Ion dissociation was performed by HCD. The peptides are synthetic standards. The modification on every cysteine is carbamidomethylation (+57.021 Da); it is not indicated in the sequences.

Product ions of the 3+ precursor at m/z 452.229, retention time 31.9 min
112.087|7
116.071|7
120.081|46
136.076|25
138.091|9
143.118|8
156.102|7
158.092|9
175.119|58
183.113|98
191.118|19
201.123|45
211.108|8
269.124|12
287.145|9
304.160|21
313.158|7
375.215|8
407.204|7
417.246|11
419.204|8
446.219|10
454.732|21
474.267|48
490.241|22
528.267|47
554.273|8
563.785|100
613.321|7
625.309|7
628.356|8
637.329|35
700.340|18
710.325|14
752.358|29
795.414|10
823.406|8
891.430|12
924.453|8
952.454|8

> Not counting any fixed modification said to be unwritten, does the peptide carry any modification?
None.

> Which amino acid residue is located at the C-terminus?
Arginine, i.e. R.

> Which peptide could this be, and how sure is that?
  EVAFRDYGLER, probability 99%

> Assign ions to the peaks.
112.09 (immonium R-NH3); 120.08 (immonium F); 136.08 (immonium Y); 158.09 (y1-NH3); 175.12 (y1); 201.12 (a2); 211.11 (b2-H2O); 304.16 (y2); 375.22 (internal-AFR); 417.25 (y3); 419.20 (internal-FRD); 454.73 (y7²⁺); 474.27 (y4); 490.24 (internal-AFRD); 528.27 (y8²⁺); 563.79 (y9²⁺); 613.32 (y10²⁺); 637.33 (y5); 700.34 (b6-H2O); 752.36 (y6); 891.43 (y7-NH3)